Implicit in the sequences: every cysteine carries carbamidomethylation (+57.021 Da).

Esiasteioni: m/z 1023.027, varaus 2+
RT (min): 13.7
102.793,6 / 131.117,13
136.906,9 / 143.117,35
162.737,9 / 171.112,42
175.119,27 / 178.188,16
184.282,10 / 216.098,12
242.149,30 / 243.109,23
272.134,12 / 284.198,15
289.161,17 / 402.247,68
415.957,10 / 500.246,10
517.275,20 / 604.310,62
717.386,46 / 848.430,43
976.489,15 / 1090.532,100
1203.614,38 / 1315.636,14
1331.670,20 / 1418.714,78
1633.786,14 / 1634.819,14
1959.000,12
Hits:
  AVLQNTSQINQMLSDLNR [99%]
Modifications: none | Molecular formula: C84H145N27O30S | Theoretical neutral mass: 2044.0371 Da | Matched intensity: 87% | Measured neutral mass: 2044.039 Da | Residues whose order the peaks leave open: A1-V2, N5-T6
Fragment annotation:
- a2+, 143.117
- b2+, 171.112
- y1+, 175.119
- internal-NT, 216.098
- internal-LQ, 242.149
- internal-QN, 243.109
- y2-NH3+, 272.134
- b3+, 284.198
- y2+, 289.161
- y3+, 402.247
- y4-NH3+, 500.246
- y4+, 517.275
- y5+, 604.310
- y6+, 717.386
- y7+, 848.430
- y8+, 976.489
- y9+, 1090.532
- y10+, 1203.614
- y11+, 1331.670
- y12+, 1418.714
- y14+, 1633.786

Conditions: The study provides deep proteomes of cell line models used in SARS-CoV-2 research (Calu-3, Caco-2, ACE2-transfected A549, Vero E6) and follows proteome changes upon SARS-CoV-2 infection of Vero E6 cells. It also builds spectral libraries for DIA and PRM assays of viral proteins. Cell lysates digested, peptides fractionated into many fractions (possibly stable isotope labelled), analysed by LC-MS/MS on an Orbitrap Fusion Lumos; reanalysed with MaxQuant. The sample: material: cells. The digest was prepared with trypsin. Spectra from Orbitrap Fusion Lumos.